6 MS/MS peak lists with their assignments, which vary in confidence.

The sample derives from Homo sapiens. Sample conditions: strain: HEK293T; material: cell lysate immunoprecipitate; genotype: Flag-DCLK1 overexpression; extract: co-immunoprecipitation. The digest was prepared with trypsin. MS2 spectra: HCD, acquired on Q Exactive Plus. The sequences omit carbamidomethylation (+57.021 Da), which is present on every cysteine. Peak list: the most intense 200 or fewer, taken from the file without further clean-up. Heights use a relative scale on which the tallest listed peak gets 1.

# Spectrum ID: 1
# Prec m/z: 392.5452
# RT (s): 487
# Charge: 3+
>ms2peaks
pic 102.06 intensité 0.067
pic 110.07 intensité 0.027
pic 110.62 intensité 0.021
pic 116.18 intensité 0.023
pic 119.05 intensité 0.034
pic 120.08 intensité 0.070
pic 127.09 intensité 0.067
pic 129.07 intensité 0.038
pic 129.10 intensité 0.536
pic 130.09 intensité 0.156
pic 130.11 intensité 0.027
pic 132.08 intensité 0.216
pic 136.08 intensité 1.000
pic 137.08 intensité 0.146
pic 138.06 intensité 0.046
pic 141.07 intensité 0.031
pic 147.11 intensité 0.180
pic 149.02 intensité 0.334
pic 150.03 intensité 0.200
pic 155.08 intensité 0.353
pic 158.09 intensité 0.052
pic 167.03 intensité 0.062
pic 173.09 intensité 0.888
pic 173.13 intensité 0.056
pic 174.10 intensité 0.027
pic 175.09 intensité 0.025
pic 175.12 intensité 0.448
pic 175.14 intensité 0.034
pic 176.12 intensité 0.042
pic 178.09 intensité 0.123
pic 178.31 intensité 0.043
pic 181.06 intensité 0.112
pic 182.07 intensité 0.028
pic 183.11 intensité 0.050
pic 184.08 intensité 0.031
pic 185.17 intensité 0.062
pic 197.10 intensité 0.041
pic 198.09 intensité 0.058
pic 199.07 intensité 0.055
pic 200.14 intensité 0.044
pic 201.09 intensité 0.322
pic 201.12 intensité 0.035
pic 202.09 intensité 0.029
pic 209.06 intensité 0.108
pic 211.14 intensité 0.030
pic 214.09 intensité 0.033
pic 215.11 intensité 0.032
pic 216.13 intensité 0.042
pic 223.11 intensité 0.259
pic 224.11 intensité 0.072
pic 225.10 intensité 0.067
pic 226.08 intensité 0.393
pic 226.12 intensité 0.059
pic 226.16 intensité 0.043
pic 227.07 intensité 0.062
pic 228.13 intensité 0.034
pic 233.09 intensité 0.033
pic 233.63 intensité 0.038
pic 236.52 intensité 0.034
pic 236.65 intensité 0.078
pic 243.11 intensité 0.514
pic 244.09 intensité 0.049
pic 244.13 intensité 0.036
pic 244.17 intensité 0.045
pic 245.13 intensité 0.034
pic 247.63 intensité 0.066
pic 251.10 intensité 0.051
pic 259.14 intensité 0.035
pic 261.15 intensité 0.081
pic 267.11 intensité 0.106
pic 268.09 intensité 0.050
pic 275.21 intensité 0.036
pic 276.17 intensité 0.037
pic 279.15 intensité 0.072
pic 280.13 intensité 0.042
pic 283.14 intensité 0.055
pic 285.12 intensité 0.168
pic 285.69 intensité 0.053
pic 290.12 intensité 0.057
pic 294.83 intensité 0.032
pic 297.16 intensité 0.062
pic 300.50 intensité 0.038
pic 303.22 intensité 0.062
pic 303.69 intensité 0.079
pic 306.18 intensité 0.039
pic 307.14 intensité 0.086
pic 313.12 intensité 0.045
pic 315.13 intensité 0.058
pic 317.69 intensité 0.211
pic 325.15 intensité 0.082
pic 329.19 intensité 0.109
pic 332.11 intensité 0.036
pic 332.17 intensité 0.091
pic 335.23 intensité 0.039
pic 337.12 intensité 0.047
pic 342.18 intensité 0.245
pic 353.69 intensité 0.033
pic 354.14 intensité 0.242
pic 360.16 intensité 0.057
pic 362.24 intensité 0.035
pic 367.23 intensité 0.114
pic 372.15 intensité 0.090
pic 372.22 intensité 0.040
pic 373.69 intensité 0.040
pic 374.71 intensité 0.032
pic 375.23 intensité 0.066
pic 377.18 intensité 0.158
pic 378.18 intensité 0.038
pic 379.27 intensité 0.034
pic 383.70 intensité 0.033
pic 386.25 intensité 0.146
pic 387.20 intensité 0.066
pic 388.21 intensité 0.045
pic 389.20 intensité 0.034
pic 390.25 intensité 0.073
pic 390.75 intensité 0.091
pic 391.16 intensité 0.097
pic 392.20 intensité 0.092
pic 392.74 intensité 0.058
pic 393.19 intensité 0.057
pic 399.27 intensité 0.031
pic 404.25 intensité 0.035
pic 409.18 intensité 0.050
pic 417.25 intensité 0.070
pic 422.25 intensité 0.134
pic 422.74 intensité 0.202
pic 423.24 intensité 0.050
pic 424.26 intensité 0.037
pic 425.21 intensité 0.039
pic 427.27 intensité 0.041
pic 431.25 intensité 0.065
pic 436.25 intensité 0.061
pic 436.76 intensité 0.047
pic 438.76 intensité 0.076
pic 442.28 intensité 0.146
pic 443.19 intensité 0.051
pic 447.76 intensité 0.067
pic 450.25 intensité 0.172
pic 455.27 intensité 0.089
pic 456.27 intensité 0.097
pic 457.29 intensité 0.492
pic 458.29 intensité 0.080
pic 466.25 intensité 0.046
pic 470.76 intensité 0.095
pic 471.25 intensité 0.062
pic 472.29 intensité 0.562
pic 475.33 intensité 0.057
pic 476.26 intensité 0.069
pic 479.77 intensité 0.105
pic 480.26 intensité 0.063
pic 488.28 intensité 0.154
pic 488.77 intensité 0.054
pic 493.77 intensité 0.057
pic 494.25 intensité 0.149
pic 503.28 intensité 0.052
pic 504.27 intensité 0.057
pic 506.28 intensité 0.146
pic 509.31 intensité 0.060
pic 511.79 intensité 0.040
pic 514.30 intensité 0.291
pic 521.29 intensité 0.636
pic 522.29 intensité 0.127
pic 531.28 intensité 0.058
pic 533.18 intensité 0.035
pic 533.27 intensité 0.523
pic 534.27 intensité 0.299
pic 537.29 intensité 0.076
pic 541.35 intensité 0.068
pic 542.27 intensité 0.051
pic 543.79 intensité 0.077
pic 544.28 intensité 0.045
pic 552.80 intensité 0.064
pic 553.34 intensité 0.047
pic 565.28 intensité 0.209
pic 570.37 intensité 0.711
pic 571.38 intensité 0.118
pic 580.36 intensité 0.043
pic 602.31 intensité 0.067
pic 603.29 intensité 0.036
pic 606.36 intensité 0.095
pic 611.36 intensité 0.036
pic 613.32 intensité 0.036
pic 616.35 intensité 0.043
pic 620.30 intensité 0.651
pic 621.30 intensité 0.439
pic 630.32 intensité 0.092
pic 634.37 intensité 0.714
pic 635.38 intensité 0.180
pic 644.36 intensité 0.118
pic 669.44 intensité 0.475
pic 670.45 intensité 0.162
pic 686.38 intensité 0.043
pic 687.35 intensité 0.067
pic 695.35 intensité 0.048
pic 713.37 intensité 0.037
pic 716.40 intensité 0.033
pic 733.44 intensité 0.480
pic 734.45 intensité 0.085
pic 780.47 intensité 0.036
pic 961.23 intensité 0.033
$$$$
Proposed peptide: AENQVLAM(ox)RK
Conf.: 99%
Peaks accounted for:
- 147.11: y1 +K
- 303.22: y2 +R
- 450.25: y3 +M(ox)
- 521.29: y4 +A
- 261.15: y4^2
- 634.37: y5 +L
- 317.69: y5^2
- 733.44: y6 +V
- 367.23: y6^2
- 431.25: y7^2 +Q
- 488.28: y8^2 +N
- 552.80: y9^2 +E
- 201.09: b2 +AE
- 315.13: b3 +N
- 443.19: b4 +Q
- 542.27: b5 +V
- 129.10: y1-H2O
- 130.09: y1-NH3
- 386.25: y3-CH4SO
- 457.29: y4-CH4SO
- 503.28: y4-H2O
- 504.27: y4-NH3
- 570.37: y5-CH4SO
- 285.69: y5-CH4SO^2
- 669.44: y6-CH4SO
- 335.23: y6-CH4SO^2
- 422.74: y7-NH3^2
- 479.77: y8-NH3^2
- 543.79: y9-H2O^2
- 544.28: y9-NH3^2
- 173.09: a2
- 332.17: internal LAM(ox)
- 342.18: internal NQV
- 354.14: internal ENQ-H2O
- 372.15: internal ENQ
- 455.27: internal NQVL
- 102.06: imm E
- 130.11: y1-H2O M+1
- 174.10: a2 M+1
- 202.09: b2 M+1
- 423.24: y7-NH3^2 M+1
- 458.29: y4-CH4SO M+1
- 522.29: y4 M+1
- 571.38: y5-CH4SO M+1
- 635.38: y5 M+1
- 734.45: y6 M+1

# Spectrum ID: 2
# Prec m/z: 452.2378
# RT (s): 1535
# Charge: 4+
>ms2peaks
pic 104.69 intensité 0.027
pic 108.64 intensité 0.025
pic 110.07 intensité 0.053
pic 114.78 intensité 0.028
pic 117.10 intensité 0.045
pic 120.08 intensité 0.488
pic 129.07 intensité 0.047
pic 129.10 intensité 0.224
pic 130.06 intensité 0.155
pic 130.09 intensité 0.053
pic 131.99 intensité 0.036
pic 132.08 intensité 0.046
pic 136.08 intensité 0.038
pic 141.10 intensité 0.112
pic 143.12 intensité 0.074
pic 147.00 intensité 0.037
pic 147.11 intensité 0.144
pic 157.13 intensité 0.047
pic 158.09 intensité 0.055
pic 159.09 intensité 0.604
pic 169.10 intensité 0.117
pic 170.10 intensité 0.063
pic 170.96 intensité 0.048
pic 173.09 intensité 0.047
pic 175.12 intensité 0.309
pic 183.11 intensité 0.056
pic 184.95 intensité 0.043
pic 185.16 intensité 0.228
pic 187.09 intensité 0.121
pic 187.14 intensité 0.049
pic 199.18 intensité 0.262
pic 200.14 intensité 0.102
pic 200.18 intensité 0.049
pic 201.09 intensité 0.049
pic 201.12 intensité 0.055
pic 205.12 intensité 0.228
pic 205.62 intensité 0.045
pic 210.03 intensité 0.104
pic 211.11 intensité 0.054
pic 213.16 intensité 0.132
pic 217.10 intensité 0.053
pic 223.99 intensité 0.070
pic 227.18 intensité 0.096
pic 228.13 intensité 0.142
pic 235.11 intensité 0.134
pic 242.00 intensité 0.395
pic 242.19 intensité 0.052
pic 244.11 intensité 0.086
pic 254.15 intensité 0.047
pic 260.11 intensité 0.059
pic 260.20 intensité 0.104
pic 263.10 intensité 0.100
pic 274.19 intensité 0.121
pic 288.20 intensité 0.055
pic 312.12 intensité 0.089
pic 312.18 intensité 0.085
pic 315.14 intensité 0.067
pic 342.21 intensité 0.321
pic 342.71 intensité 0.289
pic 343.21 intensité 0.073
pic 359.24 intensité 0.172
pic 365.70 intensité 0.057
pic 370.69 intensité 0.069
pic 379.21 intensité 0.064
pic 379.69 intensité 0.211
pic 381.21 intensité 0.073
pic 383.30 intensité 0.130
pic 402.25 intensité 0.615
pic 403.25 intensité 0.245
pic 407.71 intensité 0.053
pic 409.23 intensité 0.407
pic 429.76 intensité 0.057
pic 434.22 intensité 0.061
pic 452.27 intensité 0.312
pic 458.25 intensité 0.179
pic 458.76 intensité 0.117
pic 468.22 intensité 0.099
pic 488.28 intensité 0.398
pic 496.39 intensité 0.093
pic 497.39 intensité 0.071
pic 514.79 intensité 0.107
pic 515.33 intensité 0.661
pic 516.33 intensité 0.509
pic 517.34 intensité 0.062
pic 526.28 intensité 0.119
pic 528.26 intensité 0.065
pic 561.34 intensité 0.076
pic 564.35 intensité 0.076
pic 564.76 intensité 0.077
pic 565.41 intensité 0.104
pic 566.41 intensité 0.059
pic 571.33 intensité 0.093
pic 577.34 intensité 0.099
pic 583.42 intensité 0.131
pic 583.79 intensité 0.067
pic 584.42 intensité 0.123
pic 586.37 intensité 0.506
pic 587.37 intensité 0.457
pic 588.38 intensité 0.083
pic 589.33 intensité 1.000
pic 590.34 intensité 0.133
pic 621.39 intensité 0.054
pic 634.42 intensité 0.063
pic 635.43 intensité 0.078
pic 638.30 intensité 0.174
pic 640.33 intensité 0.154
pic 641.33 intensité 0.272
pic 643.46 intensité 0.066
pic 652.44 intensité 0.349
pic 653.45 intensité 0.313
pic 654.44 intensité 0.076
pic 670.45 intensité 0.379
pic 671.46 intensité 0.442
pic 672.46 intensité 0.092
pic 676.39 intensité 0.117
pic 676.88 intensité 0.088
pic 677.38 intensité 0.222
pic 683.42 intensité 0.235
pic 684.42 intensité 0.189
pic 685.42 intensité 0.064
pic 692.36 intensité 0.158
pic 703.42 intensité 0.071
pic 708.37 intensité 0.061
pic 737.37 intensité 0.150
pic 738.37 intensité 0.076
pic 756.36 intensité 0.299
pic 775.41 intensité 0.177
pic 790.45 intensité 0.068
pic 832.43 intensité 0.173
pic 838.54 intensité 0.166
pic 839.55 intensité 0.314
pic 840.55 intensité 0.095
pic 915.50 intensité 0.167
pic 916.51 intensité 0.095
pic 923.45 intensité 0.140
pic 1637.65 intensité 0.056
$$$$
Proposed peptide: VQEAVLDKWVNDPHR
Conf.: 99%
Peaks accounted for:
- 175.12: y1 +R
- 312.18: y2 +H
- 409.23: y3 +P
- 205.12: y3^2
- 638.30: y5 +ND
- 737.37: y6 +V
- 923.45: y7 +W
- 526.28: y8^2 +K
- 583.79: y9^2 +D
- 640.33: y10^2 +L
- 228.13: b2 +VQ
- 158.09: y1-NH3
- 211.11: b2-NH3
- 200.14: a2
- 110.07: imm H
- 159.09: imm W
- 205.62: y3^2 M+1
- 738.37: y6 M+1

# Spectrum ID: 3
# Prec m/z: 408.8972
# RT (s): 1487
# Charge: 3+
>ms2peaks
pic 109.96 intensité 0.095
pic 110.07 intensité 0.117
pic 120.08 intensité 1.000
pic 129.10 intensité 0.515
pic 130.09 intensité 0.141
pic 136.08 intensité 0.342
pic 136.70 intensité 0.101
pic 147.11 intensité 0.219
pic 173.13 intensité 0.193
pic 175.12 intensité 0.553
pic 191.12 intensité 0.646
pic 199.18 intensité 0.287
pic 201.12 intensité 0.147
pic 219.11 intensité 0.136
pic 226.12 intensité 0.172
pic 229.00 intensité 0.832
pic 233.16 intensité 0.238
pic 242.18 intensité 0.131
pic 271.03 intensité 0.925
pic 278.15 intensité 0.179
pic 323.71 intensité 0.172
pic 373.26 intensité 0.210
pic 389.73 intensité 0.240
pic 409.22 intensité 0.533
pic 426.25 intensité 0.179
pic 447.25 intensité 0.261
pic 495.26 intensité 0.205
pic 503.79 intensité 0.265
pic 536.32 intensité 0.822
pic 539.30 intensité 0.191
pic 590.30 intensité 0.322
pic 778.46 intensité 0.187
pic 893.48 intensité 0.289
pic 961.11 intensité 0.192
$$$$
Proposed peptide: AFLDNKYVVR
Conf.: 99%
Peaks accounted for:
- 175.12: y1 +R
- 373.26: y3 +VV
- 536.32: y4 +Y
- 778.46: y6 +NK
- 389.73: y6^2
- 893.48: y7 +D
- 447.25: y7^2
- 503.79: y8^2 +L
- 219.11: b2 +AF
- 191.12: a2
- 120.08: imm F
- 136.08: imm Y

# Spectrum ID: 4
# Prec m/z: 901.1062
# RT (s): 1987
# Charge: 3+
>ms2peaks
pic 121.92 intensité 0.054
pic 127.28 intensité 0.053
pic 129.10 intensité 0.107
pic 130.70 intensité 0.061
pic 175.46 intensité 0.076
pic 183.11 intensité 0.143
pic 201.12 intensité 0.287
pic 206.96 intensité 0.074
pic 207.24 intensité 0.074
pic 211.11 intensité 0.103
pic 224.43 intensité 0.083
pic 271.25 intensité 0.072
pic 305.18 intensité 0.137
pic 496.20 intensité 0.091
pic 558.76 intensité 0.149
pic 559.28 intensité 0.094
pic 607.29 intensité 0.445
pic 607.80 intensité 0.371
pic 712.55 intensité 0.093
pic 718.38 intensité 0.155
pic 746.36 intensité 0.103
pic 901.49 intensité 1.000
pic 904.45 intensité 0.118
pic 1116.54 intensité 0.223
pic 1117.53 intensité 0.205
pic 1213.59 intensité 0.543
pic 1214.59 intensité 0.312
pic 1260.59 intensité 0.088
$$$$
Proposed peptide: EVESLEKNM(ox)AILDPPDADHLYSAK
Conf.: 90%
Peaks accounted for:
- 305.18: y3 +SAK
- 718.38: y6 +HLY
- 904.45: y8 +AD
- 1116.54: y10 +PD
- 558.76: y10^2
- 1213.59: y11 +P
- 607.29: y11^2
- 1260.59: b11
- 129.10: y1-H2O
- 211.11: b2-H2O
- 201.12: a2
- 496.20: internal PPDAD
- 607.80: y11^2 M+1
- 1117.53: y10 M+1
- 1214.59: y11 M+1

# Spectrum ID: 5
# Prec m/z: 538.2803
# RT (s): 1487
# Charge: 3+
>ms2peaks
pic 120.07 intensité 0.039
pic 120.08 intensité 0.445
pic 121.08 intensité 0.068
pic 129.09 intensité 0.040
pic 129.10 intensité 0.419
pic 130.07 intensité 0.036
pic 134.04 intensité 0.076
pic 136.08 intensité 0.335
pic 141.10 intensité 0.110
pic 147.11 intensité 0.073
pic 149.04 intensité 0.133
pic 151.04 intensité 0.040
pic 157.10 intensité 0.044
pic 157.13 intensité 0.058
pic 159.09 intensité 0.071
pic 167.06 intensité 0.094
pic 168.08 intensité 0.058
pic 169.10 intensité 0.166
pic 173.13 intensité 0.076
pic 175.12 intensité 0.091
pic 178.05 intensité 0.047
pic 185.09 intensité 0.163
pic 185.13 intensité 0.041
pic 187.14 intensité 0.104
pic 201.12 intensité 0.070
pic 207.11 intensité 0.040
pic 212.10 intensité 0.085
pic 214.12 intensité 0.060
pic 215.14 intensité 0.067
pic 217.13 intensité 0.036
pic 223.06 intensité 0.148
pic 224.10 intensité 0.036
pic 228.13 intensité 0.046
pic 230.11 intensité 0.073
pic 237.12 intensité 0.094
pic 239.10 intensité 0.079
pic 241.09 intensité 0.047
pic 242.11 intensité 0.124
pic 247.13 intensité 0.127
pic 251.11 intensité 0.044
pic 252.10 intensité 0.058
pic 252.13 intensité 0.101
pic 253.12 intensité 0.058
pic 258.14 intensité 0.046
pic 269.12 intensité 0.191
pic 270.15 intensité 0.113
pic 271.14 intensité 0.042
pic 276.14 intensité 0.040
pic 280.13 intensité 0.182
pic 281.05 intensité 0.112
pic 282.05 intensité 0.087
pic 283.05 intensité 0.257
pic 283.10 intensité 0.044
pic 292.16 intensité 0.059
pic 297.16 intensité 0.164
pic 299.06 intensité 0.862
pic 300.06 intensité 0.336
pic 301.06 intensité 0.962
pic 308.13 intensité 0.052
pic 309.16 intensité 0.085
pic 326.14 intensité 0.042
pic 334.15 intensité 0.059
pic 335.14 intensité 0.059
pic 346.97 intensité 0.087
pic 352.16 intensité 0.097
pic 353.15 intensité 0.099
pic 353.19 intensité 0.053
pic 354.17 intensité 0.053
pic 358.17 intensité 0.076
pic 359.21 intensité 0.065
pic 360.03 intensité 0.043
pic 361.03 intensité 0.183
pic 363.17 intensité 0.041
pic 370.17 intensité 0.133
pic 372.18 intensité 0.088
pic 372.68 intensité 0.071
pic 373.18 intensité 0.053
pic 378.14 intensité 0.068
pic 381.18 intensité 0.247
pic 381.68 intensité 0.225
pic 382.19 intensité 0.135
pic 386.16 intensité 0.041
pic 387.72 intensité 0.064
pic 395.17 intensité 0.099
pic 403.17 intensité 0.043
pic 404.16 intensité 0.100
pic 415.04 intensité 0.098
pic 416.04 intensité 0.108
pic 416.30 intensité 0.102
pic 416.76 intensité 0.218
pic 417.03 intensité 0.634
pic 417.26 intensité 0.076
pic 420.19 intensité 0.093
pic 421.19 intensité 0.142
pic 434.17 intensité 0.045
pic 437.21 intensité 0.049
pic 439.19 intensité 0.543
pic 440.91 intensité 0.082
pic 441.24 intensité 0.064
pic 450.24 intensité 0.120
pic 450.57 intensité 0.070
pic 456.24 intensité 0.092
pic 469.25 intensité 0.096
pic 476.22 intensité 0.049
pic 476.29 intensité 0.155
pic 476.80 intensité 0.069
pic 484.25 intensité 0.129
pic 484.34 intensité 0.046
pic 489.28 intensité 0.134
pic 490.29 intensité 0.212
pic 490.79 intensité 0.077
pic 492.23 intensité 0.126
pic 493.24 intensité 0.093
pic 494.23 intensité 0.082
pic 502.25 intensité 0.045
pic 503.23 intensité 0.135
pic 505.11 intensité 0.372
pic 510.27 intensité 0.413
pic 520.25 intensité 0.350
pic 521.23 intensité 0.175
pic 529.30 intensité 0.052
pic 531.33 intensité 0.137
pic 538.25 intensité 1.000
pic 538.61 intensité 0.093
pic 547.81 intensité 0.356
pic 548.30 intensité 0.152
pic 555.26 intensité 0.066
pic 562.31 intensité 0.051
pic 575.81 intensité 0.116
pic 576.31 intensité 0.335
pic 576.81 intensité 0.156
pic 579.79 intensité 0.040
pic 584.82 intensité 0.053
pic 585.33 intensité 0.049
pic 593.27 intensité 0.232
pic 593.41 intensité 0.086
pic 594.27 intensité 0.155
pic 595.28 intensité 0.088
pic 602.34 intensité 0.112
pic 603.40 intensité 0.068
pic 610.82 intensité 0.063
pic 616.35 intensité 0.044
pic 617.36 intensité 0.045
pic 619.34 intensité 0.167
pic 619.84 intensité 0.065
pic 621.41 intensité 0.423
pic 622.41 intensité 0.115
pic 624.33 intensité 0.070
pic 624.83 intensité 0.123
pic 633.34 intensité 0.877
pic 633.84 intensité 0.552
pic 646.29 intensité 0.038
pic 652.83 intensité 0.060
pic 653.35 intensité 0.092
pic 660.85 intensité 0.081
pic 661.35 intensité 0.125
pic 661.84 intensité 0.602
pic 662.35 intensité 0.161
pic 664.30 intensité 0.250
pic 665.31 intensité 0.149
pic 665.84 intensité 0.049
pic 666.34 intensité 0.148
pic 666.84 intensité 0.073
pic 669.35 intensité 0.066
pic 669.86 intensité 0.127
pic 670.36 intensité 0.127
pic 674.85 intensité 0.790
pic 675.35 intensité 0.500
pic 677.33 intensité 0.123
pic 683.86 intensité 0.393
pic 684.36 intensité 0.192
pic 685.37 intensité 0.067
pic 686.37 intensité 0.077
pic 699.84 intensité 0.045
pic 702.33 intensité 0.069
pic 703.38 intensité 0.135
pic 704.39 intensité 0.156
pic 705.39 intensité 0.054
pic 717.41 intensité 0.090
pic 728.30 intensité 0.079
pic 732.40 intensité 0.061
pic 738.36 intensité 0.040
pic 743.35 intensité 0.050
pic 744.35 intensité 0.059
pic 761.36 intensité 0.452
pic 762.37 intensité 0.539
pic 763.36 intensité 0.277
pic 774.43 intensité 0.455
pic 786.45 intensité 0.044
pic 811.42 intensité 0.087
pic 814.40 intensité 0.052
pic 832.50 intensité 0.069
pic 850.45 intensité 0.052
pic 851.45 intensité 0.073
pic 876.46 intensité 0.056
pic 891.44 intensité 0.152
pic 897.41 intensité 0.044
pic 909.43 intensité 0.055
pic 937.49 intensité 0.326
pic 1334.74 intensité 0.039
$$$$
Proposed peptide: YKGNGGVYGWDLKR
Conf.: 90%
Peaks accounted for:
- 175.12: y1 +R
- 416.30: y3 +LK
- 531.33: y4 +D
- 717.41: y5 +W
- 359.21: y5^2
- 774.43: y6 +G
- 387.72: y6^2
- 937.49: y7 +Y
- 469.25: y7^2
- 575.81: y10^2 +GGV
- 292.16: b2 +YK
- 520.25: b5 +GNG
- 510.27: y8-NH3^2
- 503.23: b5-NH3
- 136.08: imm Y
- 159.09: imm W

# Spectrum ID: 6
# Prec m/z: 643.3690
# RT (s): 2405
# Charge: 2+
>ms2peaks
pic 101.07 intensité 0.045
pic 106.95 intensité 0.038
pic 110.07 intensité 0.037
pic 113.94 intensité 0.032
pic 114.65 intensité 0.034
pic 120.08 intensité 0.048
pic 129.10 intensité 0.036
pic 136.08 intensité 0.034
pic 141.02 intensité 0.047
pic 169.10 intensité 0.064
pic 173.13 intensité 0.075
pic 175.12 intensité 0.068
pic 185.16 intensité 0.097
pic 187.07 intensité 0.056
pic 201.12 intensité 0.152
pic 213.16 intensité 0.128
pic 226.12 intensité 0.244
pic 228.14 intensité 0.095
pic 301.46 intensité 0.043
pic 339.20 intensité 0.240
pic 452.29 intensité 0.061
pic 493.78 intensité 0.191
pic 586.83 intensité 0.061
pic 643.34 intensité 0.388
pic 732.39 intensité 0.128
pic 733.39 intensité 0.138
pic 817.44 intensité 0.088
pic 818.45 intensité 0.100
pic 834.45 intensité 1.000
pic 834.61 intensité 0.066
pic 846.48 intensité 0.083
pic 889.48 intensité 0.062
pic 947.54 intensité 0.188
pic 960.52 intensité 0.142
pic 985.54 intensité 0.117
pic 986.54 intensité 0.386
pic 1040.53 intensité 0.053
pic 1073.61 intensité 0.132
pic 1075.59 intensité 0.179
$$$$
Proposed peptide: LPQLPITNFSR
Conf.: 80%
Peaks accounted for:
- 175.12: y1 +R
- 834.45: y7
- 947.54: y8 +L
- 1075.59: y9 +Q
- 586.83: y10^2 +P
- 339.20: b3 +LPQ
- 452.29: b4 +L
- 817.44: y7-NH3
- 101.07: imm Q
- 120.08: imm F